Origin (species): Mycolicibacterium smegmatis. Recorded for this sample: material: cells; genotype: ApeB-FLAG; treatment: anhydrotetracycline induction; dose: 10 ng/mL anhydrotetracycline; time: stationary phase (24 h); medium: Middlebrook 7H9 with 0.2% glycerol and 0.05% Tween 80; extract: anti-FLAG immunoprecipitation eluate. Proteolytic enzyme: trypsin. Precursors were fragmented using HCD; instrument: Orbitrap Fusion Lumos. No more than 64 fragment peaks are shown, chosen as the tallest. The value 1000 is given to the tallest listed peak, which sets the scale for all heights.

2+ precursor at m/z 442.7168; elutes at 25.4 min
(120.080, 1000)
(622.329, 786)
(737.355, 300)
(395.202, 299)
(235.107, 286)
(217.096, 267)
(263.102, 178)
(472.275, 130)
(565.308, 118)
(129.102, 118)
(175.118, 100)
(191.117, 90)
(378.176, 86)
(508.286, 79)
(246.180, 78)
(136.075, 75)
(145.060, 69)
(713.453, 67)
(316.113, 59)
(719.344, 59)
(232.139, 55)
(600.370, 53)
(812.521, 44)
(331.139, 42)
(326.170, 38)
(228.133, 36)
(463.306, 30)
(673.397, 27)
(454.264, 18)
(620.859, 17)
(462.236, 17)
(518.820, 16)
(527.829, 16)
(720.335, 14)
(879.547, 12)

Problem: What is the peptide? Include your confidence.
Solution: FDGGIYGR (almost certain, 99%)

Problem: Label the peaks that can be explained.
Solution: 120.080 [Imm-F], 622.329 [y6+], 737.355 [y7+], 395.202 [y3+], 235.107 [a2+], 263.102 [b2+], 565.308 [y5+], 175.118 [y1+], 378.176 [y3-NH3+], 508.286 [y4+], 136.075 [Imm-Y], 719.344 [y7-H2O+], 232.139 [y2+], 228.133 [int GGI], 720.335 [y7-NH3+]
Looks chimeric with: SGEEIVLKPEVK, 3+, precursor 443.25. Ions: 145.060 [b2+], 246.180 [y2+], 472.275 [y4+], 600.370 [y5+], 713.453 [y6+], 812.521 [y7+]